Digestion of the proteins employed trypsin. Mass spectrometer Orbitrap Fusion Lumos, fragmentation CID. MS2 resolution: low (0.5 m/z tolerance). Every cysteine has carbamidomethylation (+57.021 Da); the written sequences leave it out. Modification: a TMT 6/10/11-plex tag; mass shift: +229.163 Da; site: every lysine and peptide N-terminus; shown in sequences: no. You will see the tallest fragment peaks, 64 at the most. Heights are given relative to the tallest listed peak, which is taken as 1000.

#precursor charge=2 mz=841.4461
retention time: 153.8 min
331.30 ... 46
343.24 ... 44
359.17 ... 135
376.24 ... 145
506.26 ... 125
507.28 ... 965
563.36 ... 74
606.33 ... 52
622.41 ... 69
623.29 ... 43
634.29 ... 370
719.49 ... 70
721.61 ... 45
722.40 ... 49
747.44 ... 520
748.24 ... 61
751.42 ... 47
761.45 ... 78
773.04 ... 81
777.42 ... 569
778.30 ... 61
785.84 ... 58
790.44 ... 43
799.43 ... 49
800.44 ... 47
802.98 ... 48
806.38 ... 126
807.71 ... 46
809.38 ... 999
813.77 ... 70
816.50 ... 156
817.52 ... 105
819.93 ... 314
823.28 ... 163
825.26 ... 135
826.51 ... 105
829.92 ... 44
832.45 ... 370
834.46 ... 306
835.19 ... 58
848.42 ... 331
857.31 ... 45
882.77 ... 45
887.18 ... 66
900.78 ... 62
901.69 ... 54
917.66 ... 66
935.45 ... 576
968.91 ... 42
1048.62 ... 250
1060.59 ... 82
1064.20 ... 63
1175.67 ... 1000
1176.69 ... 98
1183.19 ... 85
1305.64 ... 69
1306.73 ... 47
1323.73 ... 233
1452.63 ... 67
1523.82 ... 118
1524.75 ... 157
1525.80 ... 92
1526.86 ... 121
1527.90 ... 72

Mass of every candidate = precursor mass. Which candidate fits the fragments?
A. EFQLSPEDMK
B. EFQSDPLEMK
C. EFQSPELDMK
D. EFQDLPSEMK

Choice A (EFQLSPEDMK). Matched b and y ions stand at 16 for A, 11 for B, 13 for C and 10 for D.

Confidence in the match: confident, 99%
Peak assignments: b8 at 1175.67; y2 at 507.28; y6 at 935.45; b4 at 747.44; parent-H2O^2+ at 832.45; b3 at 634.29; y5 at 848.42; b5 at 834.46; y7 at 1048.62; y9 at 1323.73; b5-H2O at 816.50; y1 at 376.24; b1 at 359.17; a5 at 806.38; b2 at 506.26; b5-H2O isotope at 817.52; b7 at 1060.59; a4 at 719.49; y9-H2O at 1305.64; y3 at 622.41; a3 at 606.33; y4 at 751.42; a1 at 331.30